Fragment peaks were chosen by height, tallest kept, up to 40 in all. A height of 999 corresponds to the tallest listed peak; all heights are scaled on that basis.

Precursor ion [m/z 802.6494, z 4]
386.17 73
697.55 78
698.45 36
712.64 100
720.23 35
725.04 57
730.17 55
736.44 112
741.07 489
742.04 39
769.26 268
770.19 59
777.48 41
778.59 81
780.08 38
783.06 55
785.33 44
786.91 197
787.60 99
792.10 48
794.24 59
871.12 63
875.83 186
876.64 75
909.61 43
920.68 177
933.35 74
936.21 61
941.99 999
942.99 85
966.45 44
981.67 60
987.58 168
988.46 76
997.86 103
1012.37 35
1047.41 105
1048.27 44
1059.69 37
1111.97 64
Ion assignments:
mz,ion
386.17,b3
697.55,y5
698.45,y5 M+1
712.64,y12²⁺
730.17,b12²⁺
741.07,y19³⁺
769.26,y13²⁺
786.91,b13²⁺
875.83,y15²⁺
933.35,y16²⁺
987.58,b8
988.46,b8 M+1
997.86,y17²⁺
1047.41,y18²⁺
Putative peptide: TFHPDM[Oxidation]EIKVEDNVLTVARPSDQKEHR
Assignment confidence: secure, 98%
Chemical formula: C137H219N41O46S; Calculated mass: 3206.5779 Da; Intensity explained: 44%; Bond coverage: 10 of 26; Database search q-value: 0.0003; Protein's organism: Bacillus subtilis

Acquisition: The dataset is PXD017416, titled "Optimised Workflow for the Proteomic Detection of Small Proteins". Sample source (organism): Bacillus subtilis subsp. subtilis str. 168. Sample conditions: strain: 168 trp+; material: cells (intracellular proteins); extract: Arg-C digest; method: LTQ Orbitrap Elite, CID. Precursors were fragmented using CID. Expect fragment mass errors of up to 0.5 m/z.